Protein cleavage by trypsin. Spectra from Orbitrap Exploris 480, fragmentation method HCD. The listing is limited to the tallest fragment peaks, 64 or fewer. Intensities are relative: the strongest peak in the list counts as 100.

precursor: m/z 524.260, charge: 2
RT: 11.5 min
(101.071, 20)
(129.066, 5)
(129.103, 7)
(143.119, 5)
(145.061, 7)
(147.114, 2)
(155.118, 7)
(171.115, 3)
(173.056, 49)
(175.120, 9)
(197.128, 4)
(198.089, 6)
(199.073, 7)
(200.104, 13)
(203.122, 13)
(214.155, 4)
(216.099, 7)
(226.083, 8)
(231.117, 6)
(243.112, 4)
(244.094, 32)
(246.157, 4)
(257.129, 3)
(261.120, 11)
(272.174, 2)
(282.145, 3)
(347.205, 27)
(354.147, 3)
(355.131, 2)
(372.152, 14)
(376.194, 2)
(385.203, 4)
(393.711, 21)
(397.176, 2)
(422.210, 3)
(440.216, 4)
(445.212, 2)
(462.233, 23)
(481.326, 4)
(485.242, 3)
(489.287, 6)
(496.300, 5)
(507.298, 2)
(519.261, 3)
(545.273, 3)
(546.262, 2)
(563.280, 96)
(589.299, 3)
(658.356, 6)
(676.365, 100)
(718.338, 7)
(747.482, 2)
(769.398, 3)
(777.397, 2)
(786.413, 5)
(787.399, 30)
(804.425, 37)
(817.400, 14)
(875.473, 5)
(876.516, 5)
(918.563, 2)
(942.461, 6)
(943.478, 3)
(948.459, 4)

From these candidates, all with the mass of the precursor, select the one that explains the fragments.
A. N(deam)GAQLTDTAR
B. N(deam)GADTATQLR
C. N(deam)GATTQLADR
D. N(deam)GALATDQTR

A, that is, N(deam)GAQLTDTAR. Totals of matched b and y ions: 12 for A, 5 for B, 5 for C and 6 for D.

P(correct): 98%
Peaks accounted for:
- imm Q, 101.07
- internal GA, 129.07
- a2, 145.06
- b2, 173.06
- y1, 175.12
- internal AQ, 200.10
- a3, 216.10
- b3-H2O, 226.08
- b3, 244.09
- y2, 246.16
- y5 2+, 282.15
- y3, 347.21
- b4, 372.15
- y7-H2O 2+, 393.71
- y4, 462.23
- b5, 485.24
- y5-H2O, 545.27
- y5, 563.28
- y6-H2O, 658.36
- y6, 676.37
- y7-H2O, 786.41
- y7-NH3, 787.40
- y7, 804.43